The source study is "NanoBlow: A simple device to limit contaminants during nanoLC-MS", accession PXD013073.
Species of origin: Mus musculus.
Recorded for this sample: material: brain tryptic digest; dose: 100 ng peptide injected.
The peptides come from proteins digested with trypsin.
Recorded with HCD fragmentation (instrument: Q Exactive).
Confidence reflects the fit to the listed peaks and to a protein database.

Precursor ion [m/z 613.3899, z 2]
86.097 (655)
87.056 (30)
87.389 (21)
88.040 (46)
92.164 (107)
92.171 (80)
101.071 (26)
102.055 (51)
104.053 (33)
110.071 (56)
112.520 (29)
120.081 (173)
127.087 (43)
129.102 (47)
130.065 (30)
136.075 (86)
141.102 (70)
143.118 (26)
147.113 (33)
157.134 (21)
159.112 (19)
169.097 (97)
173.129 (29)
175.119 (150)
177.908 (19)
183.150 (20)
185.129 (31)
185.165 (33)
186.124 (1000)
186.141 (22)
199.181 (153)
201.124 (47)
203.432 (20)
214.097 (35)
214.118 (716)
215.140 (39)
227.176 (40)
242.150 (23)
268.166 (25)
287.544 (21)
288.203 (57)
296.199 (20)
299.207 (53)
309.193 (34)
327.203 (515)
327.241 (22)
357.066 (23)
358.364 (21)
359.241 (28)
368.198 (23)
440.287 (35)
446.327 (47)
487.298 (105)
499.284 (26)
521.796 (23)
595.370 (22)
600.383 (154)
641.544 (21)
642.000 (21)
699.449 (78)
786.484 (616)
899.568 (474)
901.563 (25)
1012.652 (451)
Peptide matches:
1) NVLISVLQAIR - 99%
Modifications: none
Cleavages seen: 9 of 10
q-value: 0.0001
Protein: Cytoplasmic FMR1-interacting protein 2 (Cyfip2, Q5SQX6)
Protein positions: 504-514
Observed mass: 1224.765 Da
Peak labels: 86.097 [immonium L/I], 87.056 [a1], 101.071 [immonium Q], 157.134 [int. AI-28], 173.129 [int. IS-28], 175.119 [y1], 185.129 [int. AI], 186.124 [a2], 199.181 [int. LI-28], 201.124 [int. IS], 214.118 [b2], 227.176 [int. LI], 242.150 [int. LQ], 288.203 [y2], 299.207 [a3], 309.193 [b3-18], 327.203 [b3], 359.241 [y3], 440.287 [b4], 487.298 [y4], 600.383 [y5], 699.449 [y6], 786.484 [y7], 899.568 [y8], 1012.652 [y9]